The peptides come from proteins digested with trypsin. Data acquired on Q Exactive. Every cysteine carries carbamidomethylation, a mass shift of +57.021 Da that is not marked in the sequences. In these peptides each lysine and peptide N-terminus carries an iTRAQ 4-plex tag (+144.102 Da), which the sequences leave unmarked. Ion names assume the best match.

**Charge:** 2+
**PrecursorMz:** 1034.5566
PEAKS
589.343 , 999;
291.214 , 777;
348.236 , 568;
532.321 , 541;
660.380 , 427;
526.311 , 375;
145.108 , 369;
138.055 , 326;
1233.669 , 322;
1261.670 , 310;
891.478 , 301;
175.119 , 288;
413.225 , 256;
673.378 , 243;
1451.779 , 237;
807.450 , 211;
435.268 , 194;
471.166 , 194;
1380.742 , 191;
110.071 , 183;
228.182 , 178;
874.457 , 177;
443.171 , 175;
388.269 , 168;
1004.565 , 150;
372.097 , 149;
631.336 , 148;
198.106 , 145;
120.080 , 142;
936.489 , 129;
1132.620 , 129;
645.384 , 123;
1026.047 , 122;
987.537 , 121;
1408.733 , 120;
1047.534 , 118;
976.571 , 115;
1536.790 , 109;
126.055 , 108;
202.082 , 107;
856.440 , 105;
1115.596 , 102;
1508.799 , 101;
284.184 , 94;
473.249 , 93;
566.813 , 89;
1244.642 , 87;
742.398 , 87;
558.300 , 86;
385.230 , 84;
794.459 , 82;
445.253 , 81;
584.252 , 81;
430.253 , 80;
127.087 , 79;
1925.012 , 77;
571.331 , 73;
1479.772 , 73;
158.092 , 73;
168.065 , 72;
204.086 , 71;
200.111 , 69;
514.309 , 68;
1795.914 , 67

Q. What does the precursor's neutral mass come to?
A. (m/z − 1.00728) × 2 = 2067.099 Da.

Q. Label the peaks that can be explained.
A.
291.214	y1+ +K
348.236	y2+ +G
435.268	y3+ +S
532.321	y4+ +P
589.343	y5+ +G
660.380	y6+ +A
807.450	y7+ +F
936.489	y8+ +E
430.253	b2+ +RE
891.478	b6+
1004.565	b7+ +L
1132.620	b8+ +Q
566.813	b8++
1261.670	b9+ +E
631.336	b9++
1408.733	b10+ +F
1479.772	b11+ +A
1536.790	b12+ +G
514.309	y4-H2O+
571.331	y5-H2O+
413.225	b2-NH3+
526.311	b3-NH3+
673.378	b4-NH3+
874.457	b6-NH3+
987.537	b7-NH3+
1115.596	b8-NH3+
558.300	b8-NH3++
1244.642	b9-NH3+
976.571	a7+
1233.669	a9+
1380.742	a10+
1451.779	a11+
1508.799	a12+
1026.047	prec-NH3++
202.082	int(SN)
120.080	Imm-F
145.108	intact tag

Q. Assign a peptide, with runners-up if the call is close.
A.
1) RELFSNLQEFAGPSGK | 99%

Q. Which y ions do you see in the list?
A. y1, y2, y3, y4, y5, y6, y7 and y8.

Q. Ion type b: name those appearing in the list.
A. b2, b6, b7, b8, b9, b10, b11 and b12.

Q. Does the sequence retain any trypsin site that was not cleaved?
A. The peptide has 1, after R1.

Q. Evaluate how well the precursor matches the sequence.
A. We calculate m/z 1034.5569, so the error is -0.3 ppm.